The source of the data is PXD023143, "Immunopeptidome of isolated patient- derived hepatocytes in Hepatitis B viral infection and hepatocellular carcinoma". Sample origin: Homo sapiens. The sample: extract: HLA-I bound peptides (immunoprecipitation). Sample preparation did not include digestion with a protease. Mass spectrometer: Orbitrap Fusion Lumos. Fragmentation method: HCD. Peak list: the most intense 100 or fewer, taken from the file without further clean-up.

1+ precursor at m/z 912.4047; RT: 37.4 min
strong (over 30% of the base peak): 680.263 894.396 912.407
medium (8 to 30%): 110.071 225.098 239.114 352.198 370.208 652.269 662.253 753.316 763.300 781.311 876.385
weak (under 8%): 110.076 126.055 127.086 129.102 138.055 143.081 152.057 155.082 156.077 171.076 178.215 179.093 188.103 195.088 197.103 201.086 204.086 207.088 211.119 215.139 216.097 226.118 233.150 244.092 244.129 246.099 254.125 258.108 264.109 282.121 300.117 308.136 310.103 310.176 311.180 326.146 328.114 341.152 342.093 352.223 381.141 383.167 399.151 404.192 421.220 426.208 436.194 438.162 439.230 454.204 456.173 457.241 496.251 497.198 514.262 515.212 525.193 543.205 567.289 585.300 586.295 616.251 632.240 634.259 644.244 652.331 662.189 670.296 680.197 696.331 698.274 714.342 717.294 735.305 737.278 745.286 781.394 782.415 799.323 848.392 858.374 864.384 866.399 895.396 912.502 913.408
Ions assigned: y2 +TI (233.150); y3 +H (370.208); y4 +S (457.241); y5 +G (514.262); y6 +A (585.300); y7 +E (714.342); b3 +(pyro)-QSE (328.114); b4 +A (399.151); b5 +G (456.173); b6 +S (543.205); b7 +H (680.263); b8 +T (781.311); y2-18 (215.139); y3-18 (352.198); y4-18 (439.230); y5-18 (496.251); y6-18 (567.289); y7-18 (696.331); b4-18 (381.141); b5-18 (438.162); b6-18 (525.193); b7-18 (662.253); b8-18 (763.300); a2 (171.076); a3 (300.117); a6 (515.212); a7 (652.269); a8 (753.316); prec-18 (894.396); prec (912.407); int(SH-28) (197.103); int(EA) (201.086); int(SH-18) (207.088); int(HT-28) (211.119); int(AGS) (216.097); int(SH) (225.098); int(HT) (239.114); int(EAG) (258.108); int(GSH-18) (264.109); int(GSH) (282.121); int(SHT-18) (308.136); int(SHT) (326.146); int(GSHT) (383.167); imm. H (110.071); prec-18 iso1 (895.396); prec iso1 (913.408)
ID: (pyro)-QSEAGSHTI (confidence 0.50); (pyro)-QSEAGSHTL (confidence 0.50)
These differ only by I and L, which have the same mass.
Neutral mass: 911.397 Da